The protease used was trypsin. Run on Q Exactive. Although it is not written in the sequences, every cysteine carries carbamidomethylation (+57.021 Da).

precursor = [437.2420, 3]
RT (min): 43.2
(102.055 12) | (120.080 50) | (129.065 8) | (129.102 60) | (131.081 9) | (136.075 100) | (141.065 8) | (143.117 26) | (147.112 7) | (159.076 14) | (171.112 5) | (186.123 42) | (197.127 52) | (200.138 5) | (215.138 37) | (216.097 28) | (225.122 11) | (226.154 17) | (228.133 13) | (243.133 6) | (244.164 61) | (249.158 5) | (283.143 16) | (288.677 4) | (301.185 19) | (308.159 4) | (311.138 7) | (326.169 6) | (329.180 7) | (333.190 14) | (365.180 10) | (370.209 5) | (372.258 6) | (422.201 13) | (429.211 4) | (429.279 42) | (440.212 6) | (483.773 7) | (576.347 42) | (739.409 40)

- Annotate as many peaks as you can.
  102.055  a1
120.080  immonium F
129.102  y1-H2O
131.081  TG-CO internal
136.075  immonium Y
141.065  TG-H2O internal
143.117  GI-CO internal
147.112  y1
159.076  TG internal
171.112  GI internal
186.123  GK internal
215.138  a2
216.097  TGG internal
225.122  b2-H2O
226.154  y2-H2O
228.133  GGI internal
243.133  b2
244.164  y2
283.143  YF-CO internal
288.677  y5^2
311.138  YF internal
326.169  b3-H2O
329.180  LTGG internal
333.190  FGK internal
370.209  y6^2
372.258  y3
429.279  y4
440.212  b5-H2O
483.773  y9^2
576.347  y5
739.409  y6

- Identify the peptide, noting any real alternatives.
  ELTGGIYFGKPK
How sure: 0.99
Alternative assignments: none found

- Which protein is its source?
  3-isopropylmalate dehydrogenase (leuB, A0A0K2G8M7), residues 135 to 146.

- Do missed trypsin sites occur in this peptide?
  None present.

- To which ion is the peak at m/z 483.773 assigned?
  For m/z 483.773, the assignment is y9^2: the last 9 residues (GGIYFGKPK), charge 2+.

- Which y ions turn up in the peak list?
  y1, y2, y3, y4, y5, y6 and y9.